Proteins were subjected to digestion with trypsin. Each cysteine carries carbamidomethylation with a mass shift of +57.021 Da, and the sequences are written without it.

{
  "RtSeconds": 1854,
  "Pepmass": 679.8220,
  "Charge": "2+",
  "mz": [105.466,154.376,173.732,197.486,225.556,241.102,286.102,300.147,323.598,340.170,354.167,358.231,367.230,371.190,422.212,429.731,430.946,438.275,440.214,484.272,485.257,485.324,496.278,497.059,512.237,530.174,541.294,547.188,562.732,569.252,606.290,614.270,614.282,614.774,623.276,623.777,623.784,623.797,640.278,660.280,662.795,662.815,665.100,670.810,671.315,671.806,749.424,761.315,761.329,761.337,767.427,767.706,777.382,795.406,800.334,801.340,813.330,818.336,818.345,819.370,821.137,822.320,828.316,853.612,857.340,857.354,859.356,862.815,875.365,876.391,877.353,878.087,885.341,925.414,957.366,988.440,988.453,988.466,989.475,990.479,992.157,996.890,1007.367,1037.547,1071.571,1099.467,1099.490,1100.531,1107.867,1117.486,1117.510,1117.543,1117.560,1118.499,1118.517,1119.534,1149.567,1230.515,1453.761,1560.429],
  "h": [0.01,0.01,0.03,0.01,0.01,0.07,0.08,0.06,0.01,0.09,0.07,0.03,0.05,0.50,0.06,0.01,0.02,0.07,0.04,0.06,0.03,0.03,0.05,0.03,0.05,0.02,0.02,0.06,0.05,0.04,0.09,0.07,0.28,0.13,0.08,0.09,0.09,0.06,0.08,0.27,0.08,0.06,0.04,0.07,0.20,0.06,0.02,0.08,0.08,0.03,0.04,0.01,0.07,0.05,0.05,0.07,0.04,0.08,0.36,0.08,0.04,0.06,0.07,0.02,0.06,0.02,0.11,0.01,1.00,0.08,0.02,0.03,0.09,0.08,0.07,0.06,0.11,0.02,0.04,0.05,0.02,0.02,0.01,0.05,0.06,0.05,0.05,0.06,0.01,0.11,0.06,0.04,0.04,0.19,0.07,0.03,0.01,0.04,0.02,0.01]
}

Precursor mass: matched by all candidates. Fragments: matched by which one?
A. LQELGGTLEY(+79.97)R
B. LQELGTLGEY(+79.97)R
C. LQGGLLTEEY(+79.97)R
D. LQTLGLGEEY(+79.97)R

Answer: A
Matches (b and y ions) = 11 for A, 9 for B, 3 for C and 3 for D.

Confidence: firm
Peak assignments: 547.188 y(3) | 660.280 y(4) | 761.329 y(5) | 818.345 y(6) | 875.365 y(7) | 988.453 y(8) | 1117.486 y(9) | 623.276 y(10)(2+) | 371.190 b(3) | 484.272 b(4) | 541.294 b(5) | 530.174 y(3)-NH3 | 800.334 y(6)-H2O | 857.354 y(7)-H2O | 1099.490 y(9)-H2O | 614.270 y(10)-H2O(2+) | 614.774 y(10)-NH3(2+) | 354.167 b(3)-NH3 | 670.810 precursor-H2O(2+) | 671.315 precursor-NH3(2+) | 623.777 y(10)(2+) M+1